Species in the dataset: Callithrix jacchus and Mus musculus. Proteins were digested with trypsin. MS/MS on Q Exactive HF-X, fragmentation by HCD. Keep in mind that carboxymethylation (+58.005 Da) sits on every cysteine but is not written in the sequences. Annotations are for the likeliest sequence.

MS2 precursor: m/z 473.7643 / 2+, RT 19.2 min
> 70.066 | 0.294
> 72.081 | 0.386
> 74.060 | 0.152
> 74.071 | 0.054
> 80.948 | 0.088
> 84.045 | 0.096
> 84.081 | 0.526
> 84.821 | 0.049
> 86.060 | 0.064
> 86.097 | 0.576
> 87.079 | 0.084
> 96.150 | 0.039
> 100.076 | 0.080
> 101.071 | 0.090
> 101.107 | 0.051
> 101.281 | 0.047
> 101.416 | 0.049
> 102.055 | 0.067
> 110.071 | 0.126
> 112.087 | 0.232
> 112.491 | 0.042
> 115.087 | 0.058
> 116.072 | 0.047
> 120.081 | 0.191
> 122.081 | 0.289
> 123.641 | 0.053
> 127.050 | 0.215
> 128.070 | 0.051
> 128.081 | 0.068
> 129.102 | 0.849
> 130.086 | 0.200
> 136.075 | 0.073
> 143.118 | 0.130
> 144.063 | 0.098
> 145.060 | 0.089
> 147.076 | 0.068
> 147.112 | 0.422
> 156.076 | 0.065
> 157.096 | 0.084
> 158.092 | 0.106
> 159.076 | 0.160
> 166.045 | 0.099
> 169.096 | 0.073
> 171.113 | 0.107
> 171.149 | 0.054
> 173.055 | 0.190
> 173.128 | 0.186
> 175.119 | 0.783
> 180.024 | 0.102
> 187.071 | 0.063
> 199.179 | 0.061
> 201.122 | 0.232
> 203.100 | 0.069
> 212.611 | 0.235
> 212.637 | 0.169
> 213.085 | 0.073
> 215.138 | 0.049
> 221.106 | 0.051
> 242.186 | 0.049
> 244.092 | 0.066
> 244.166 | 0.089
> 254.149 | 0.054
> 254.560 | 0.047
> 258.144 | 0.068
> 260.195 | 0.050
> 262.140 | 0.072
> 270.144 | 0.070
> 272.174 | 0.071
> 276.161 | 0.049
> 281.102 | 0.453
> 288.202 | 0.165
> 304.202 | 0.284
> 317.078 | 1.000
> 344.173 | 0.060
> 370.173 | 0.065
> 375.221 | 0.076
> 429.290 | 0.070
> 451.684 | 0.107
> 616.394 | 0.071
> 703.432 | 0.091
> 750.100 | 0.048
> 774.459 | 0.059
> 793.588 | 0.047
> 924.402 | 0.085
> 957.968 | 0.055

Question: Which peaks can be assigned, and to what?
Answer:
* 147.11 = y1 +K
* 262.14 = y2 +D
* 375.22 = y3 +L
* 616.39 = y5 +LK
* 703.43 = y6 +S
* 774.46 = y7 +A
* 173.06 = b2 +GD
* 244.09 = b3 +A
* 129.10 = y1-18
* 130.09 = y1-17
* 145.06 = a2
* 84.08 = Imm-K-17
* 86.10 = Imm-L/I
* 101.11 = Imm-K

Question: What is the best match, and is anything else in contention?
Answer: GDASLKLDK
Posterior probability: 0.99
Alternatives: none in contention

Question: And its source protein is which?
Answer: Leukocyte surface antigen CD47 (CD47, A0A5F4WJ54, Callithrix jacchus), residues 286 to 294.

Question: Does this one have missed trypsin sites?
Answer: The peptide has 1, after K6.

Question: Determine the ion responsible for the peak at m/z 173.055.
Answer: The ion at m/z 173.055 is b2, corresponding to the first 2 residues (GD), charge 1+.